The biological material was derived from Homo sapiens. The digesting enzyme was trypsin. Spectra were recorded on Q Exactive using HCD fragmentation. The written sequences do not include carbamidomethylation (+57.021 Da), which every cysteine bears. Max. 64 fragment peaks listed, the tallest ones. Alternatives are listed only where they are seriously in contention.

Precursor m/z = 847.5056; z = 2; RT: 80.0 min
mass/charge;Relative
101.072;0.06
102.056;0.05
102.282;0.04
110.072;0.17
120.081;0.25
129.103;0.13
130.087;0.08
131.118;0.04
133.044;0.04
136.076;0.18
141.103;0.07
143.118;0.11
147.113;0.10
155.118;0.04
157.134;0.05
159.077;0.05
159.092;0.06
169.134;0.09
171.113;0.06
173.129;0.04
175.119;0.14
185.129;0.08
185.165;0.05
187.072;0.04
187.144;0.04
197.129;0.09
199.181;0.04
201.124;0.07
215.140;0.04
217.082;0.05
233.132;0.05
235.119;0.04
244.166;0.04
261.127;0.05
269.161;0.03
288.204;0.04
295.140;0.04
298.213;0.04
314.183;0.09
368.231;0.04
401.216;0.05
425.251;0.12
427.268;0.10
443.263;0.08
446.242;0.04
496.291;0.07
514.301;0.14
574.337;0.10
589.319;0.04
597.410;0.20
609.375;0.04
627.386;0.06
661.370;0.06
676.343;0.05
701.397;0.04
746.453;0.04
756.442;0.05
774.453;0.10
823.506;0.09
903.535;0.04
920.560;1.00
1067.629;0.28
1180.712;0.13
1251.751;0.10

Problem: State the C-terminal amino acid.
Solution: Arginine, R.

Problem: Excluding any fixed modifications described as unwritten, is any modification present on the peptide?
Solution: Yes, as follows: a diglycine remnant of ubiquitin on K3.

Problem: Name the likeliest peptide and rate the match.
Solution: LSK(+114.04)ALFPPEPLVLR
Conf.: high

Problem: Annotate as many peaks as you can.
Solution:
175.119	y_1
288.204	y_2
597.410	y_5
823.506	y_7
920.560	y_8
1067.629	y_9
1180.712	y_10
1251.751	y_11
201.124	b_2
443.263	b_3
514.301	b_4
627.386	b_5
774.453	b_6
903.535	y_8-NH3
425.251	b_3-H2O
496.291	b_4-H2O
609.375	b_5-H2O
756.442	b_6-H2O
589.319	b_10-NH3^2
173.129	a_2
157.134	int AL-CO
185.129	int AL
314.183	int K(+114.04)A
401.216	int SK(+114.04)A
427.268	int K(+114.04)AL
574.337	int K(+114.04)ALF
102.056	immonium E
120.081	immonium F

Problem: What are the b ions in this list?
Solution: b2, b3, b4, b5 and b6.

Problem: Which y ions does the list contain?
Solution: y1, y2, y5, y7, y8, y9, y10 and y11.

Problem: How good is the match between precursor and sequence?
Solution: By calculation the m/z is 847.5036, which means an error of +2.3 ppm.